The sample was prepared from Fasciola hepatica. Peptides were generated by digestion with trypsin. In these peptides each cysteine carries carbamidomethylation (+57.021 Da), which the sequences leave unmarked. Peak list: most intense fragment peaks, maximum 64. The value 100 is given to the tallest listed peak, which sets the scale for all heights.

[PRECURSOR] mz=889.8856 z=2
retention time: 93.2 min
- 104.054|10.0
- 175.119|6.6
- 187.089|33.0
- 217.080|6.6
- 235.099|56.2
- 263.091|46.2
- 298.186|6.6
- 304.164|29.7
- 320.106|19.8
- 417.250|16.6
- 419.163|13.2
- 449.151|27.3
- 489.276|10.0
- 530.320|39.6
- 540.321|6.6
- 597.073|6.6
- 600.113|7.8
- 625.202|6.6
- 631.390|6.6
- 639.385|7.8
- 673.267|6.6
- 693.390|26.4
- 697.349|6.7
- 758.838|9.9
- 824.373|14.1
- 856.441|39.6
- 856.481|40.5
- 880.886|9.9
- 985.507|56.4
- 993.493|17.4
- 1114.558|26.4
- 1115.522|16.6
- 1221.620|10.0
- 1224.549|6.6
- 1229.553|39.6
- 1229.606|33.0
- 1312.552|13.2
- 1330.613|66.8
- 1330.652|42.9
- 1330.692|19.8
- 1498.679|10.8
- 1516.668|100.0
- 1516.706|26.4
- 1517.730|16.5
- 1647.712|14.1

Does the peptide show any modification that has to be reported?
Negative.

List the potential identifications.
#1 MMGETDEEYYLIER (confidence 0.99)

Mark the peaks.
[(104.054, "imm. M"), (175.119, "y1"), (217.080, "internal TD"), (263.091, "b2"), (304.164, "y2"), (320.106, "b3"), (417.250, "y3"), (449.151, "b4"), (530.320, "y4"), (693.390, "y5"), (758.838, "y12++"), (824.373, "y13++"), (856.441, "y6"), (880.886, "prec-H2O++"), (985.507, "y7"), (1114.558, "y8"), (1229.553, "y9"), (1330.613, "y10"), (1498.679, "y12-H2O"), (1516.668, "y12"), (1647.712, "y13")]